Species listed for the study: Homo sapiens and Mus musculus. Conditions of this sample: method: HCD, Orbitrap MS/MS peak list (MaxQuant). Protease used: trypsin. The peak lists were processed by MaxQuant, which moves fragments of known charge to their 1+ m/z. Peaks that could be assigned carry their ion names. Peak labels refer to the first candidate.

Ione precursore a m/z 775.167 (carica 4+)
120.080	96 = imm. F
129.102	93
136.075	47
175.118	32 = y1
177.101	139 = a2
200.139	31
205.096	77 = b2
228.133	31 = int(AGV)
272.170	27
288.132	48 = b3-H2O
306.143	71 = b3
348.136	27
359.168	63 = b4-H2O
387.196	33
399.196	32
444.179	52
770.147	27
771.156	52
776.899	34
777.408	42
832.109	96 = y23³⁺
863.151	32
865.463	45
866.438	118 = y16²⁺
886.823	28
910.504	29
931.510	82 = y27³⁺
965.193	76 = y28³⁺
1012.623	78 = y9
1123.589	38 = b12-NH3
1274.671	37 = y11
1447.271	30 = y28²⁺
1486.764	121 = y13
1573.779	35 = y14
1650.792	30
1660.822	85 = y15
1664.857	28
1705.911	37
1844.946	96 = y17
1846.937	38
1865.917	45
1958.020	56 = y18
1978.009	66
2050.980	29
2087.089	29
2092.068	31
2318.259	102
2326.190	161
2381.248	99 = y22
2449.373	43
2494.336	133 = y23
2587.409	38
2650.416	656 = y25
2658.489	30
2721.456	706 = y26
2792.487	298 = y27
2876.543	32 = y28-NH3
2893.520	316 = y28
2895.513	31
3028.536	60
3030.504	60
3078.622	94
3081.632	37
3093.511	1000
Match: GFTAAGVLSAHKIIASSPDM(+15.99)DLPTVSALRR, probability 0.99
Mods: oxidation on M20
Formula: C135H225N39O42S
Calculated monoisotopic mass: 3096.6390 Da
Explained intensity: 59%
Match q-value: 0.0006
From protein: Pyrroline-5-carboxylate reductase 2 (Pycr2, Q922Q4)
Protein positions: 18-47
Protein's organism: Mus musculus